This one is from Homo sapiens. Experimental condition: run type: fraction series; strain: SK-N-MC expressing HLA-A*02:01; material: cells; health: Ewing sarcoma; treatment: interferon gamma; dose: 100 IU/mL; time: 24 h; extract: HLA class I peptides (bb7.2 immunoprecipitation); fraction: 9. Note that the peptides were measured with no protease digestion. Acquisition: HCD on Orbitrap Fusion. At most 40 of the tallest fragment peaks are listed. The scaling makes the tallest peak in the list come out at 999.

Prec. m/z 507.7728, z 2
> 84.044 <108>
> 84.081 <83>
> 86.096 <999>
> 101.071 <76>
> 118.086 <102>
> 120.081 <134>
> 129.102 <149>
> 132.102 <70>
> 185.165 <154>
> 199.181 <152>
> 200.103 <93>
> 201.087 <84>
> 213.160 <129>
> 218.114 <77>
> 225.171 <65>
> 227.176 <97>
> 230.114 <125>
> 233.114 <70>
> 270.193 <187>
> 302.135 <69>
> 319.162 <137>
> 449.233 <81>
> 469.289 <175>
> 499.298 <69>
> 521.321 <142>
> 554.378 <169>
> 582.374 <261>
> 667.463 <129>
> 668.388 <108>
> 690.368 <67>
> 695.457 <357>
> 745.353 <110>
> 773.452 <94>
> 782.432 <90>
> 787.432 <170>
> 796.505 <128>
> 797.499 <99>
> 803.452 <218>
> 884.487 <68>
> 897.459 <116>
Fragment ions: {"y1": 118.086, "y2": 233.114, "y7": 745.353, "b2": 270.193, "b5": 521.321, "b6": 668.388, "b7": 782.432, "b8": 897.459, "b8 2+": 449.233, "imm(L/I)": 86.096, "imm(F)": 120.081}
Sequence: RLPPGFNDV
Assignment confidence: firm
Calculated monoisotopic mass: 1013.5294 Da; Backbone bonds with an ion: 5 of 8; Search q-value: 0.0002; Protein match: Ribonucleoprotein PTB-binding 1 (RAVER1, Q8IY67); Residues: 227-235; Organism: Homo sapiens; Residues the ladder does not order: R1-L2, P3-G5
Probably co-isolated: RLAQLITQA, 2+, precursor 507.31. Ions: y2 218.114, y3 319.162, b4 469.289, b5 582.374, b6 695.457, b7 796.505